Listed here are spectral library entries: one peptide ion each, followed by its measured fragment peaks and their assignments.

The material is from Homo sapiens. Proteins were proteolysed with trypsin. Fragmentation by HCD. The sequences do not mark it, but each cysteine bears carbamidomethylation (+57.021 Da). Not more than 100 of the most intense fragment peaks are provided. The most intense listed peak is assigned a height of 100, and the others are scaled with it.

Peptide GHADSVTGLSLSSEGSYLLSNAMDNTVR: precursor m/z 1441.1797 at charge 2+
101.07 / 7%
110.07 / 29% <imm H>
122.07 / 10%
126.05 / 8%
129.07 / 8%
129.10 / 11%
137.12 / 9%
138.05 / 19%
147.11 / 10%
155.13 / 7%
167.09 / 21% <a2>
168.06 / 11%
175.12 / 33% <y1>
178.06 / 20%
195.09 / 91% <b2>
204.09 / 12%
226.12 / 8%
240.10 / 17%
241.08 / 8%
244.16 / 9%
248.11 / 9% <b3-H2O>
258.11 / 12%
260.20 / 7%
266.12 / 49% <b3>
268.21 / 7%
274.19 / 10% <y2>
329.14 / 9%
346.11 / 11%
366.14 / 9%
368.15 / 12%
375.23 / 9% <y3>
381.15 / 56% <b4>
440.18 / 8%
450.17 / 22% <b5-H2O>
468.18 / 38% <b5>
489.28 / 100% <y4>
497.20 / 7%
513.23 / 7%
521.24 / 14%
531.23 / 7%
532.21 / 9%
539.25 / 29% <a6>
549.24 / 61% <b6-H2O>
567.25 / 78% <b6>
604.30 / 25% <y5>
632.28 / 7%
650.29 / 32% <b7-H2O>
668.30 / 39% <b7>
707.31 / 20% <b8-H2O>
712.69 / 7%
725.32 / 38% <b8>
735.34 / 21% <y6>
806.38 / 24% <y7>
810.41 / 29% <a9>
820.39 / 30% <b9-H2O>
838.40 / 80% <b9>
907.42 / 26% <b10-H2O>
920.42 / 34% <y8>
925.43 / 34% <b10>
1007.45 / 90% <y9>
1020.51 / 33% <b11-H2O>
1038.51 / 22% <b11>
1107.54 / 9% <y21^2>
1120.54 / 48% <y10>
1125.55 / 18% <b12>
1144.55 / 13%
1144.88 / 10%
1145.21 / 11%
1150.55 / 26%
1150.89 / 42%
1151.22 / 46%
1153.56 / 7%
1156.56 / 9%
1156.90 / 18%
1157.23 / 20%
1157.57 / 11%
1193.54 / 7%
1194.56 / 9%
1233.62 / 33% <y11>
1323.61 / 10% <b14-H2O>
1341.62 / 13% <b14>
1396.68 / 23% <y12>
1398.66 / 11%
1400.67 / 7%
1423.67 / 14%
1424.65 / 12%
1432.18 / 9% <parent-H2O^2>
1432.67 / 37% <parent-NH3^2>
1483.70 / 9% <y13>
1540.73 / 43% <y14>
1669.76 / 16% <y15>
1756.81 / 22% <y16>
1761.82 / 7% <b18>
1843.84 / 32% <y17>
1874.91 / 8% <b19>
1875.89 / 6%
1956.93 / 13% <y18>
2043.94 / 19% <y19>
2215.05 / 10%
2315.10 / 7% <y22>
Probability: 0.99